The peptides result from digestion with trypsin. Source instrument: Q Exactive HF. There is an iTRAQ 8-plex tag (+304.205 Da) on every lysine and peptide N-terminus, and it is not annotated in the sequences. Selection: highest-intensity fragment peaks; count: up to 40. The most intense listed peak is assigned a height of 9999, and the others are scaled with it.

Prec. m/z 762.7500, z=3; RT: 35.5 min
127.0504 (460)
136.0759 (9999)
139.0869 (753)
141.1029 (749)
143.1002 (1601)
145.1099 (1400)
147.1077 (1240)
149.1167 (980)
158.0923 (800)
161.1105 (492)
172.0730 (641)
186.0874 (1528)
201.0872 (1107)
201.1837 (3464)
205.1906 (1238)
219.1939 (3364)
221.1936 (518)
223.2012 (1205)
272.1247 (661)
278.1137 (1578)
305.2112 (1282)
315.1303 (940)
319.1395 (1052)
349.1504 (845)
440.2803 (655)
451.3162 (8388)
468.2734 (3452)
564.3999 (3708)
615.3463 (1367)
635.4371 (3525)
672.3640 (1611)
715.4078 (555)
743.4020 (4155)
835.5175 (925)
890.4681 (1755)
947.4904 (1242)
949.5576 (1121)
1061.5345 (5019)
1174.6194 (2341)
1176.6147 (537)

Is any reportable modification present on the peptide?
No modifications to list.

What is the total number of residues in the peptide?
15 residues long.

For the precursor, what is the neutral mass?
The value is 2285.228 Da, the product of (m/z − 1.00728) and 3.

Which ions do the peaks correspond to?
  136.0759 immonium Y
  451.3162 y(1)+
  1061.5345 b(7)+
  743.4020 b(4)+
  564.3999 y(2)+
  635.4371 y(3)+
  468.2734 b(1)+
  1174.6194 b(8)+
  890.4681 b(5)+
  672.3640 b(3)+
  278.1137 internal YN
  186.0874 internal NA
  615.3463 b(2)+
  305.2112 whole tag
  947.4904 b(6)+
  949.5576 y(6)+
  201.0872 internal AE
  319.1395 internal FGN
  315.1303 internal NAE
  835.5175 y(5)+
  349.1504 internal YNA
  158.0923 internal NA-CO
  272.1247 internal AEA
  440.2803 a(1)+
  172.0730 internal GN
  715.4078 a(4)+

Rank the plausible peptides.
YFGAFGNLYNAEAIK
Assignment confidence: 0.99
Other possibilities: none

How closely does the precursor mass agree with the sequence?
Calculated m/z 762.7508 implies an error of -1.1 ppm.

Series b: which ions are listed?
b1, b2, b3, b4, b5, b6, b7 and b8.

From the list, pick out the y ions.
y1, y2, y3, y5 and y6.